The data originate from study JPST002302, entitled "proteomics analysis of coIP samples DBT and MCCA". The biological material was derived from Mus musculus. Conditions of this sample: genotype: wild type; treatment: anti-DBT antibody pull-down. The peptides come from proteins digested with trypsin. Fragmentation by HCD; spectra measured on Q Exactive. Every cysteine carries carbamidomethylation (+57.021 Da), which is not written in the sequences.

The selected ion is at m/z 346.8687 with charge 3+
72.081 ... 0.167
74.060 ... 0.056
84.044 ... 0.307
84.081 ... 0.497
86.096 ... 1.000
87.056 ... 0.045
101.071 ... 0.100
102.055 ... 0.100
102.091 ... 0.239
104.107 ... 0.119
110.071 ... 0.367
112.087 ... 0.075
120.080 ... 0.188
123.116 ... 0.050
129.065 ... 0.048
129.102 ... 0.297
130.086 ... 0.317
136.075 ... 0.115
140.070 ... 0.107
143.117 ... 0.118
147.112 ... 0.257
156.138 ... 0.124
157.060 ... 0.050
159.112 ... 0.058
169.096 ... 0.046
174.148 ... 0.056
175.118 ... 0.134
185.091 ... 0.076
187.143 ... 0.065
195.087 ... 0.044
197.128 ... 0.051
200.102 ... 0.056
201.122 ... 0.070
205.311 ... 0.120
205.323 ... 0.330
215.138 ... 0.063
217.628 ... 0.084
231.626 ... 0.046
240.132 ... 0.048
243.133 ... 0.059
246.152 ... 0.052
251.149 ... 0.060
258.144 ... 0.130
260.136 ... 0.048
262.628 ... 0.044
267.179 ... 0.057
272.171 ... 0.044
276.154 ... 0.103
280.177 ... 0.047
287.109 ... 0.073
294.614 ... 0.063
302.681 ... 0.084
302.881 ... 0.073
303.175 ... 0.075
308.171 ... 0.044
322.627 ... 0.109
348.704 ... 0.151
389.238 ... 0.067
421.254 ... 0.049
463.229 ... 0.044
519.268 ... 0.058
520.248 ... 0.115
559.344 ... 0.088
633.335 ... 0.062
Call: QTIHGILEK (0.99)
Modified residues: none | Molecular formula: C46H79N13O14 | Theoretical neutral mass: 1037.5869 Da | Precursor mass error: -2.6 ppm | Intensity explained: 55% | Bonds covered: 5 of 8 | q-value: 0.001 | Source protein: Fructose-2,6-bisphosphatase TIGAR (Tigar, Q8BZA9) | Protein positions: 64-72 | Protein's organism: Mus musculus | Neutral mass: 1037.584 Da | Order taken from the database: Q1-I3, G5-I6
Annotated peaks:
74.060: y1(2+)
84.044: Imm-E-H2O
84.081: Imm-K-NH3
86.096: Imm-L/I
101.071: a1
102.055: Imm-E
110.071: Imm-H
129.102: y1-H2O
130.086: y1-NH3
147.112: y1
231.626: b4-H2O(2+)
258.144: y2-H2O
260.136: b5-H2O(2+)
276.154: y2
280.177: y5(2+)
308.171: int. IHG
348.704: y6(2+)
389.238: y3
421.254: int. IHGI
463.229: b4-NH3
519.268: b5-H2O
520.248: b5-NH3
559.344: y5
633.335: b6-NH3